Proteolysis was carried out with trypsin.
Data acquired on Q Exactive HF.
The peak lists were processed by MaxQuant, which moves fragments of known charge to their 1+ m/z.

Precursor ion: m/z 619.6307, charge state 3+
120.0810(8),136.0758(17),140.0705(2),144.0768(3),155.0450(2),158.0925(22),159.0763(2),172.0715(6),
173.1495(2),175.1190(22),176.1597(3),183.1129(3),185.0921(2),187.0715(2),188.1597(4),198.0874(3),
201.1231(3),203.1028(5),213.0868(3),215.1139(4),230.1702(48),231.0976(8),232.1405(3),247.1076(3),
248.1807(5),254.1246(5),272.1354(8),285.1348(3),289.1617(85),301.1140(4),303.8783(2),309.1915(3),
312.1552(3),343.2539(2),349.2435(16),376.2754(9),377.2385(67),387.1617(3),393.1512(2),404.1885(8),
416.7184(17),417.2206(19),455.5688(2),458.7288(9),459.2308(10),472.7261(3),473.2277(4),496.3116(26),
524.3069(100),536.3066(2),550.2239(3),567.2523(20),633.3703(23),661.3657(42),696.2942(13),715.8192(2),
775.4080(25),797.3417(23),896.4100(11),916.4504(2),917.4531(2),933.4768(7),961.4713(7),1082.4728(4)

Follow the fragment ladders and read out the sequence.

The precursor appears at m/z 619.6307 with charge 3+; its neutral mass is 1855.870 Da.

y ions in order from the C-terminus, measured from water plus a proton (19.018):
y1 175.1190: +156.1012 = R
y2 232.1405: +57.0215 = G
y3 289.1617: +57.0212 = G
y4 404.1885: +115.0268 = D
y5 567.2523: +163.0638 = Y
y6 696.2942: +129.0419 = E
y7 797.3417: +101.0475 = T
y8 896.4100: +99.0683 = V
y ion 1082.4728: +186.0628 = a gap that could be W, or A + D, or E + G
The whole peptide (MH+) lies 774.40 above the last y ion, matching an unresolved gap

b ladder, starting at 1.007 for a proton, read from the N-terminus:
b1 377.2385: +376.2312 = F with the terminal +229.16
b2 524.3069: +147.0684 = F
b3 661.3657: +137.0588 = H
b4 775.4080: +114.0423 = N
b ion 961.4713: +186.0633 = a gap that could be W, or A + D, or E + G

These steps get as far as (tmt)-FFHN[186.0633]VTEYDGGR, leaving the gaps open.

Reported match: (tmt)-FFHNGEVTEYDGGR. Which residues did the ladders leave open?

186.0633: GE, 186.064 by calculation
The peptide's calculated mass is 1855.869 Da.

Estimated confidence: 99%
Labelled peaks: 120.0810 immonium F, 136.0758 immonium Y, 144.0768 internal-NG-28, 158.0925 y_1-17, 159.0763 internal-GE-28, 172.0715 internal-NG, 175.1190 y_1, 183.1129 internal-VT-18, 187.0715 internal-GE, 201.1231 internal-VT, 203.1028 internal-TE-28, 213.0868 internal-TE-18, 215.1139 y_2-17, 230.1702 intact tag, 231.0976 internal-TE, 232.1405 y_2, 272.1354 y_3-17, 285.1348 internal-FH, 289.1617 y_3, 301.1140 internal-NGE, 349.2435 a_1, 377.2385 b_1, 387.1617 y_4-17, 404.1885 y_4, 416.7184 b_5(2+), 472.7261 b_6-17(2+), 496.3116 a_2, 524.3069 b_2, 550.2239 y_5-17, 567.2523 y_5, 633.3703 a_3, 661.3657 b_3, 696.2942 y_6, 775.4080 b_4, 797.3417 y_7, 896.4100 y_8, 933.4768 a_6, 961.4713 b_6, 1082.4728 y_10